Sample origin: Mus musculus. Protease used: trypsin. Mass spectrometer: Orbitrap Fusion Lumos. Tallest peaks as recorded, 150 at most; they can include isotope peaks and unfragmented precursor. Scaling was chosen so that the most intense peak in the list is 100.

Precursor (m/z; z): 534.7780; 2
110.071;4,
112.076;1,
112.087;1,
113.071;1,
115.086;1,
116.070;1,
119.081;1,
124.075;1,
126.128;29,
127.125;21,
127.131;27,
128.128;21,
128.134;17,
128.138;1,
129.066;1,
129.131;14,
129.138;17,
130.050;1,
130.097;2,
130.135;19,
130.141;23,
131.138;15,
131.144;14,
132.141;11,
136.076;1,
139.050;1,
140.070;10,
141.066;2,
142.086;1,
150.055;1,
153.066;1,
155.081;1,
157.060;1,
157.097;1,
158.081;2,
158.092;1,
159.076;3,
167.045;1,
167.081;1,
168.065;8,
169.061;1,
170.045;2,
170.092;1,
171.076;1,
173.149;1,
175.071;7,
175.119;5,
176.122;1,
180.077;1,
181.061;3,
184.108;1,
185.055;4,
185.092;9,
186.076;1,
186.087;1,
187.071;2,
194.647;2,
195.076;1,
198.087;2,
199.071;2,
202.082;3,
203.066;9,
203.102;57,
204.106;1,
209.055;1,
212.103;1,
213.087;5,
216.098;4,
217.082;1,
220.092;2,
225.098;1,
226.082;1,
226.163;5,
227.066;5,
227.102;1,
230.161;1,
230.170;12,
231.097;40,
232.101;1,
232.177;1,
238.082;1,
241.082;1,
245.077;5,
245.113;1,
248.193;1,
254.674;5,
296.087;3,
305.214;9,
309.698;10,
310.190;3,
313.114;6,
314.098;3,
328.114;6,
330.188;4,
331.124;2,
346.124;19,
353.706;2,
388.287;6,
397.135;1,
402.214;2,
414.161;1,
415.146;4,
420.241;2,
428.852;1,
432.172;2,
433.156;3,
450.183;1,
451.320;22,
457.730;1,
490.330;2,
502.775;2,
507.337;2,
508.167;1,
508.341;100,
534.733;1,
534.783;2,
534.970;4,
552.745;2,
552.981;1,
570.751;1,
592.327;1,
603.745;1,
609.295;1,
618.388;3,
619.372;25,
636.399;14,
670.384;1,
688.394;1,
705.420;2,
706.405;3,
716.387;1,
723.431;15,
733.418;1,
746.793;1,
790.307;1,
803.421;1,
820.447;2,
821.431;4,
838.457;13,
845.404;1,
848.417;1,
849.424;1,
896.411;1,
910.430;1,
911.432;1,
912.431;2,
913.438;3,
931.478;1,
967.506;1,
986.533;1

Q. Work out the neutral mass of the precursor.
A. 1067.541 Da, the result of (m/z minus 1.00728) times 2.

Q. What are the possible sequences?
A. TEDSQGK(+304.21), probability 99%

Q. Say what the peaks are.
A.
- 126.128: reporter
- 127.125: reporter
- 127.131: reporter
- 128.128: reporter
- 128.134: reporter
- 128.138: reporter
- 129.131: reporter
- 129.138: reporter
- 130.135: reporter
- 130.141: reporter
- 131.138: reporter
- 131.144: reporter
- 132.141: reporter
- 158.092: int(QG-CO)
- 175.071: int(DS-CO)
- 185.055: int(DS-H2O)
- 186.087: int(QG)
- 198.087: int(SQ-H2O)
- 203.066: int(DS)
- 203.102: a2
- 204.106: a2 M+1
- 213.087: b2-H2O
- 216.098: int(SQ)
- 217.082: int(ED-CO)
- 227.066: int(ED-H2O)
- 231.097: b2
- 232.101: b2 M+1
- 245.077: int(ED)
- 305.214: tag ion
- 313.114: int(DSQ-H2O)
- 328.114: b3-H2O
- 331.124: int(DSQ)
- 346.124: b3
- 353.706: y4-NH3^2+
- 415.146: b4-H2O
- 433.156: b4
- 451.320: y1
- 490.330: y2-H2O
- 508.341: y2
- 618.388: y3-H2O
- 619.372: y3-NH3
- 636.399: y3
- 705.420: y4-H2O
- 706.405: y4-NH3
- 723.431: y4
- 820.447: y5-H2O
- 821.431: y5-NH3
- 838.457: y5
- 967.506: y6

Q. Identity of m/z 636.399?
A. The m/z 636.399 peak is y3, meaning the last 3 residues (QGK), charge 1+.